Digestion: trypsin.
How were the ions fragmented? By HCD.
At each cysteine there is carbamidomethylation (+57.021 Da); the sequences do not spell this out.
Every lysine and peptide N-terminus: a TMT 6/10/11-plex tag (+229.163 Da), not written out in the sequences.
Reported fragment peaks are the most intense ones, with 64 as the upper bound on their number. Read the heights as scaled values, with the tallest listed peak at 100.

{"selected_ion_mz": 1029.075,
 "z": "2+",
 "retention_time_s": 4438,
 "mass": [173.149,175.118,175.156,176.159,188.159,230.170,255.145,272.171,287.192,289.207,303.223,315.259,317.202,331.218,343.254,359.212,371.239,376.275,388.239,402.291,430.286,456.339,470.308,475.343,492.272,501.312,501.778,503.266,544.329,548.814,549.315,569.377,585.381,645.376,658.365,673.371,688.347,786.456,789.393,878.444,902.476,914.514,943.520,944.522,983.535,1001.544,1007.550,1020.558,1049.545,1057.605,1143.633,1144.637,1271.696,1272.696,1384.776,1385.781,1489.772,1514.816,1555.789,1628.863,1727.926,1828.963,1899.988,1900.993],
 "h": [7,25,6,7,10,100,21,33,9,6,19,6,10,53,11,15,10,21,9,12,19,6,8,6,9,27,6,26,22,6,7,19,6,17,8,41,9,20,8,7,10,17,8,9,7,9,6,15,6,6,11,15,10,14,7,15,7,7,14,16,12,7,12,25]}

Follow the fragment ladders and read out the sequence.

Precursor m/z 1029.075 at 2+ works out to 2056.135 Da neutral mass.

y series, read from the C-terminus, beginning at water plus a proton (19.018):
y1 175.118: +156.100 = R
y2 272.171: +97.053 = P
y3 371.239: +99.068 = V
y4 470.308: +99.069 = V
y5 569.377: +99.069 = V
y(n) 943.520: +374.143 = unidentified residues
y(n) 1143.633: +200.113 = possibly L/I + S, or T + V (order not shown)
y(n) 1271.696: +128.063 = Q
y(n) 1384.776: +113.080 = L/I
Subtracting the last y ion from MH+: 672.37 = unidentified residues

b-ion ladder, read starting at the N-terminus, from a single proton (1.007):
b1 331.218: +330.211 = T with the terminal +229.16
b2 430.286: +99.068 = V
b3 544.329: +114.043 = N
b4 673.371: +129.042 = E
b5 786.456: +113.085 = L/I
b6 914.514: +128.058 = Q
b7 1001.544: +87.030 = S

From b 1001.544, y 943.520 and the neutral mass: 113.09 = L/I

Sequence with mass gaps: TVNELQSL<gap 374.143>VVVPR. Mass does not tell L from I, so L stands for either.

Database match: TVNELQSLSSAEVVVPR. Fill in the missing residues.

SSAE weighs 374.144, for the gap of 374.143.
Calculated mass 2056.137 Da; observed 2056.135 Da.

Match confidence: 0.99
Fragment matches: 175.118 -> y1, 230.170 -> tag ion, 255.145 -> y2-NH3, 272.171 -> y2, 303.223 -> a1, 331.218 -> b1, 371.239 -> y3, 402.291 -> a2, 430.286 -> b2, 470.308 -> y4, 544.329 -> b3, 569.377 -> y5, 645.376 -> a4, 673.371 -> b4, 786.456 -> b5, 914.514 -> b6, 943.520 -> y9, 983.535 -> b7-H2O, 1001.544 -> b7, 1020.558 -> precursor-NH3++, 1143.633 -> y11, 1144.637 -> y11 M+1, 1271.696 -> y12, 1272.696 -> y12 M+1, 1384.776 -> y13